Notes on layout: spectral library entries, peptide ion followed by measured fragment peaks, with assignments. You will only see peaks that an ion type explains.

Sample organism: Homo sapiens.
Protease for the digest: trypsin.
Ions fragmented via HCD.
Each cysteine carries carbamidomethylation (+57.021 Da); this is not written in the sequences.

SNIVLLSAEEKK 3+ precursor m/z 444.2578
129.102;613 [y(1)-18]
147.113;243 [y(1)]
185.055;191 [b(2)-17]
202.082;777 [b(2)]
275.208;304 [y(2)]
315.166;188 [b(3)]
386.238;158 [y(3)-18]
404.249;154 [y(3)]
533.292;141 [y(4)]
604.330;212 [y(5)]
691.361;999 [y(6)]
804.445;739 [y(7)]
917.524;322 [y(8)]
Confidence: 99%

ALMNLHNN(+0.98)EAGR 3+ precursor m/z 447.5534
110.072;317 [imm(H)]
157.134;999 [a(2)]
175.120;89 [y(1)]
185.130;199 [b(2)]
223.156;35 [int LH-28]
246.092;367 [int MN]
251.151;94 [int LH]
303.179;198 [y(3)]
359.177;85 [int LMN]
365.195;51 [int NLH]
391.167;63 [y(7)-17^2]
399.681;666 [y(7)^2]
432.222;266 [y(4)]
456.222;152 [y(8)^2]
496.233;119 [int MNLH]
504.732;95 [y(9)-17^2]
513.244;228 [y(9)^2]
547.250;216 [y(5)]
570.249;127 [y(10)-17^2]
578.764;619 [y(10)^2]
635.308;56 [y(11)^2]
644.267;124 [y(6)-17]
661.293;902 [y(6)]
798.353;677 [y(7)]
911.441;155 [y(8)]
1025.483;59 [y(9)]
Confidence: 98%

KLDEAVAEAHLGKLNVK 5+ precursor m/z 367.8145
110.073;340 [imm(H)]
129.103;561 [y(1)-18]
130.087;179 [y(1)-17]
143.119;374 [int AV-28]
147.114;243 [y(1)]
171.114;151 [int AV]
173.093;627 [int EA-28]
201.089;328 [int EA]
209.105;489 [int AH]
246.183;136 [y(2)]
251.152;108 [int HL]
320.138;241 [int EAH-18]
322.190;163 [int AHL]
338.148;256 [int EAH]
339.205;158 [b(3)-18]
357.215;330 [b(3)]
360.226;147 [y(3)]
393.902;480 [y(11)^3]
409.186;174 [int AEAH]
454.791;568 [y(8)^2]
458.263;154 [a(4)]
468.248;207 [b(4)-18]
473.316;192 [y(4)]
486.260;619 [b(4)]
490.310;999 [y(9)^2]
529.302;233 [a(5)]
539.287;263 [b(5)-18]
545.827;477 [y(10)-18^2]
554.832;664 [y(10)^2]
557.298;751 [b(5)]
590.351;827 [y(11)^2]
658.430;680 [y(6)]
771.514;617 [y(7)]
Confidence: 99%